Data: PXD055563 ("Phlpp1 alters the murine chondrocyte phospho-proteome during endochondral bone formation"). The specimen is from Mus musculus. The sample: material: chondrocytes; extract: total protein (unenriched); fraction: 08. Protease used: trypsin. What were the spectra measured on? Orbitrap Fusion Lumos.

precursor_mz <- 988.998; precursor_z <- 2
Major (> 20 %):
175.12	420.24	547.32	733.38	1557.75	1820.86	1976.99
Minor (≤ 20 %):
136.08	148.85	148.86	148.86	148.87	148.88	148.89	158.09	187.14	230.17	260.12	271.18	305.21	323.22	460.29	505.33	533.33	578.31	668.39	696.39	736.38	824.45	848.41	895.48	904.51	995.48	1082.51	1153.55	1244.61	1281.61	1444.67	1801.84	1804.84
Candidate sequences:
1. (+304.21)-DLYQASFDADSATLR, 0.99
Modifications: a TMTpro tag on the N-terminus
Calculated monoisotopic mass: 1975.9812 Da
Backbone bonds with an ion: 11 of 14
Protein match: Integrator complex subunit 7 (Ints7, Q7TQK1)
Protein positions: 687-701
Annotation:
| m/z | ion |
|---|---|
| 547.32 | y_5 |
| 733.38 | y_7 |
| 1976.99 | precursor |
| 420.24 | b_1 |
| 1557.75 | y_14 |
| 175.12 | y_1 |
| 696.39 | b_3 |
| 533.33 | b_2 |
| 824.45 | b_4 |
| 1153.55 | y_11 |
| 1082.51 | y_10 |
| 1444.67 | y_13 |
| 305.21 | tag ion |
| 895.48 | b_5 |
| 1281.61 | y_12 |
| 668.39 | a_3 |
| 158.09 | y_1-NH3 |
| 995.48 | y_9 |
| 136.08 | imm. Y |
| 1244.61 | b_8 |
| 848.41 | y_8 |
| 505.33 | a_2 |
| 460.29 | y_4 |
| 271.18 | y_2-NH3 |
| 260.12 | SAT internal |